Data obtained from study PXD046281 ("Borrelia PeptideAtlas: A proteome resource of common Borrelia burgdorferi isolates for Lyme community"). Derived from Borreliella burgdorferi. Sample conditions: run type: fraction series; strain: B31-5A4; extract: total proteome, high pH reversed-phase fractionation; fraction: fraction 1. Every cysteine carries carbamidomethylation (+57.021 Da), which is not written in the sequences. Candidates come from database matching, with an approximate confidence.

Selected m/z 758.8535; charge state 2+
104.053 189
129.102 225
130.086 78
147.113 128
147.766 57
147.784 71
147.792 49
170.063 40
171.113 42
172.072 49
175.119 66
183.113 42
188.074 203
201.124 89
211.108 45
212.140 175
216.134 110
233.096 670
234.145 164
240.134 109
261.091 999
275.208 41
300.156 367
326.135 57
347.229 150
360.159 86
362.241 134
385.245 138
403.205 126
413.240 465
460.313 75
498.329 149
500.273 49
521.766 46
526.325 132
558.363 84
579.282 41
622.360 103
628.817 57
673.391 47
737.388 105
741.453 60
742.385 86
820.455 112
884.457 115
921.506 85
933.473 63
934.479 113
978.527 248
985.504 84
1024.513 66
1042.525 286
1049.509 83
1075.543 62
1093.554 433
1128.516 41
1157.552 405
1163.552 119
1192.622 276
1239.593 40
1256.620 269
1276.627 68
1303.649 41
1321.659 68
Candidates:
* MEVDGTFDM[Oxidation]ISKK | 99%
Modified residues: oxidation on M9; Formula: C64H105N15O23S2; Error: -1.6 ppm; Backbone bonds with an ion: 10 of 12; Precursor neutral mass: 1515.692 Da
Fragment matches: y_1 (147.11), y_2 (275.21), y_3 (362.24), y_5 (622.36), y_6 (737.39), y_7 (884.46), y_8 (985.50), y_9 (1042.53), y_9(2+) (521.77), y_10 (1157.55), y_10(2+) (579.28), y_11 (1256.62), y_11(2+) (628.82), b_2 (261.09), b_3 (360.16), y_1-18 (129.10), y_1-17 (130.09), y_5-64 (558.36), y_6-64 (673.39), y_7-64 (820.46), y_8-64 (921.51), y_9-64 (978.53), y_9-18 (1024.51), y_10-64 (1093.55), y_11-64 (1192.62), y_11-17 (1239.59), y_12-64 (1321.66), a_2 (233.10), int(IS-18) (183.11), int(IS) (201.12), int(SK) (216.13), imm(M) (104.05)